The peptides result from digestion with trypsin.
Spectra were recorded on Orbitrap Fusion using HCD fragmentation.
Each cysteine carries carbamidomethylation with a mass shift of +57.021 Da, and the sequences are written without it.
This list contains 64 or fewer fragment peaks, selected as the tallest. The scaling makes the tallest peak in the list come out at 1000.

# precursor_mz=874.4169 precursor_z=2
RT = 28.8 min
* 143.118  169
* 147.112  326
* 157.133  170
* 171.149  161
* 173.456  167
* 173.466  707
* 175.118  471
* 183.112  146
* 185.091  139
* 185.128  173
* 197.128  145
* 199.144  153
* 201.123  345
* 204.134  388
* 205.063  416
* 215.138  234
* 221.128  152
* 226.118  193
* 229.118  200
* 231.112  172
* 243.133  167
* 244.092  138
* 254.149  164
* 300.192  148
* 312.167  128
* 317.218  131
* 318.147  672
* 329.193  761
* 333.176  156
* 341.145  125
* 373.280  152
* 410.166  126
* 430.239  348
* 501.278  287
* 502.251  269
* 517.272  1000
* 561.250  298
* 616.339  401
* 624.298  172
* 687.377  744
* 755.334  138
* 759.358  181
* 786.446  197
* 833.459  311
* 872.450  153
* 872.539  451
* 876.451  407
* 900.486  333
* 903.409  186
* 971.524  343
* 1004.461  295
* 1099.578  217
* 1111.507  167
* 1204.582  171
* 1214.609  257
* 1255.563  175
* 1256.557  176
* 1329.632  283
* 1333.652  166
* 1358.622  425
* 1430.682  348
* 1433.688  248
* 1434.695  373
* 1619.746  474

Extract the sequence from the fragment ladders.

A neutral mass of 1746.819 Da follows from the precursor at m/z 874.4169 with charge 2+.

From a start of water plus a proton (19.018), the y ions read from the C-terminal end:
y1 175.118: +156.100 = R
y3 329.193: +154.075 = a gap consistent with G + P
y4 430.239: +101.046 = T
y5 517.272: +87.033 = S
y6 616.339: +99.067 = V
y7 687.377: +71.038 = A
y8 786.446: +99.069 = V
y9 900.486: +114.040 = N
y10 971.524: +71.038 = A
y11 1099.578: +128.054 = Q
y12 1214.609: +115.031 = D
y13 1329.632: +115.023 = D
y14 1430.682: +101.050 = T
MH+ minus the last y ion: 317.14 = a gap that this step does not resolve

Here is the b series, read from the N-terminus and starting from a proton (1.007):
b2 205.063: +204.056 = a gap consistent with G + M(+15.99)
b3 318.147: +113.084 = L/I

So far the sequence reads [204.056 Da]LTDDQANVAVST[154.075 Da]R, with masses in place of the unread parts. I and L are not distinguished.

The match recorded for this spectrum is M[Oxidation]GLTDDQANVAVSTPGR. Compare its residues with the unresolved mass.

M[Oxidation]G weighs 204.057, for the gap of 204.056.
PG weighs 154.074, for the gap of 154.075.
The peptide's calculated mass is 1746.821 Da.

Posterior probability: 0.99
Interpreted peaks: y(1) = 175.118 | b(2) = 205.063 | b(3)-CH4SO = 254.149 | y(3)-NH3 = 312.167 | b(3) = 318.147 | y(3) = 329.193 | y(4) = 430.239 | y(5) = 517.272 | y(6) = 616.339 | y(7) = 687.377 | y(8) = 786.446 | y(9) = 900.486 | y(10) = 971.524 | y(11) = 1099.578 | y(12) = 1214.609 | y(13) = 1329.632 | y(14) = 1430.682